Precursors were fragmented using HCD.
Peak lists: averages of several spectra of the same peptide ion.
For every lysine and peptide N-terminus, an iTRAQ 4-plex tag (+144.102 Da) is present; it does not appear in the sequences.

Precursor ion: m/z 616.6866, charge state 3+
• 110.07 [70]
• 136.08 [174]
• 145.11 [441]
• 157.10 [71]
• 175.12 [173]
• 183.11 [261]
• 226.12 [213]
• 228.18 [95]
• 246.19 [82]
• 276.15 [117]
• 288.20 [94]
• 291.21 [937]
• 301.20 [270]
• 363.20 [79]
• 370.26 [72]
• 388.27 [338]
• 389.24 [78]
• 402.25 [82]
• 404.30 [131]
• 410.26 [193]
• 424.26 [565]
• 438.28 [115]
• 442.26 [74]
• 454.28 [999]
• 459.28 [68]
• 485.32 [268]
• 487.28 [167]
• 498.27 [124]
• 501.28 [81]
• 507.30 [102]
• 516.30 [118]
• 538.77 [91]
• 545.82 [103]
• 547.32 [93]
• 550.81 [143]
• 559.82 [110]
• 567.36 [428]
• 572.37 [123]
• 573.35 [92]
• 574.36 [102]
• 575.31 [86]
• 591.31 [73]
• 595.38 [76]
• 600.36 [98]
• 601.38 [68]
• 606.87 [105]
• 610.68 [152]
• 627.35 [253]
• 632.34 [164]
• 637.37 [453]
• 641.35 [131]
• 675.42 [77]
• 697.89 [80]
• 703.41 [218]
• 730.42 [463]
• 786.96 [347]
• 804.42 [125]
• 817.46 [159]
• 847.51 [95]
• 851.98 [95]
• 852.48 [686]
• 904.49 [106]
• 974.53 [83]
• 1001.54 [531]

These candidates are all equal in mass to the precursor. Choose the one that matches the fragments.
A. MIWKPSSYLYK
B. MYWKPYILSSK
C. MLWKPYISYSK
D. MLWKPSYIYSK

Option A, MIWKPSSYLYK. Matches (b and y ions) = 19 for A, 3 for B, 12 for C and 14 for D.

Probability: 99%
Ion assignments:
mz,ion
291.21,y1
454.28,y2
567.36,y3
730.42,y4
817.46,y5
904.49,y6
1001.54,y7
501.28,y7++
637.37,y8++
487.28,y9+++
786.96,y10++
276.15,b1
389.24,b2
575.31,b3
847.51,b4
424.26,b4++
516.30,b6++
559.82,b7++
641.35,b8++
697.89,b9++
507.30,b6-H2O++
550.81,b7-H2O++
632.34,b8-H2O++
547.32,a3
610.68,parent-H2O+++
370.26,KP internal
459.28,WK internal
572.37,IWK internal
136.08,imm. Y
145.11,cleaved tag